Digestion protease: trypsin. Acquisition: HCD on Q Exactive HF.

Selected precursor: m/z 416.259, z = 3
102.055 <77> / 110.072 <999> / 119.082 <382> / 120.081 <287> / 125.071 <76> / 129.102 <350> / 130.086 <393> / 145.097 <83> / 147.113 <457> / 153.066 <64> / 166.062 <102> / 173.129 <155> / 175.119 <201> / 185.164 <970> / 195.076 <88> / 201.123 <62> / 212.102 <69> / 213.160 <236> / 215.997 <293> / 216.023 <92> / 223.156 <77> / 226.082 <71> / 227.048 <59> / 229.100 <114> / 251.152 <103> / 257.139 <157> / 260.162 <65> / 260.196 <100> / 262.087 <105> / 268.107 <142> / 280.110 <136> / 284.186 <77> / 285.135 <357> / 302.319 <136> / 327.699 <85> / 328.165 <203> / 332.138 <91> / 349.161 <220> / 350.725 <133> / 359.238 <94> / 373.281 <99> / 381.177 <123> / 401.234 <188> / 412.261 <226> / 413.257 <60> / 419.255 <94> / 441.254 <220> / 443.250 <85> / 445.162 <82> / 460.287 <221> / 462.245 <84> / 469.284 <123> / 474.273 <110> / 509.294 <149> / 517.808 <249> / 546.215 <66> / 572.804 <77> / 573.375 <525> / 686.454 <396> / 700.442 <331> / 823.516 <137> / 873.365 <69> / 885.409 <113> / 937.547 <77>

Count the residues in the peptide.
The peptide has 11 residues.

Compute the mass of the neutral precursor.
The m/z less the proton mass (1.00728), all multiplied by 3, is 1245.755 Da.

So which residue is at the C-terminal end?
Arginine [R].

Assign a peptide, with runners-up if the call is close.
IVPNHILTALR (0.99)

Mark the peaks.
175.12 (y1), 359.24 (y3), 460.29 (y4), 573.38 (y5), 686.45 (y6), 823.52 (y7), 412.26 (y7^2), 937.55 (y8), 469.28 (y8^2), 517.81 (y9^2), 213.16 (b2), 509.29 (y9-NH3^2), 185.16 (a2), 349.16 (int(PNH)), 462.25 (int(PNHI)), 110.07 (Imm-H)

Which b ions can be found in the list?
b2.

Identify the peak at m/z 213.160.
m/z 213.160 corresponds to b2, i.e. the first 2 residues (IV), charge 1+.

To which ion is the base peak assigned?
m/z 110.072 is assigned as Imm-H, that is, the immonium ion of histidine.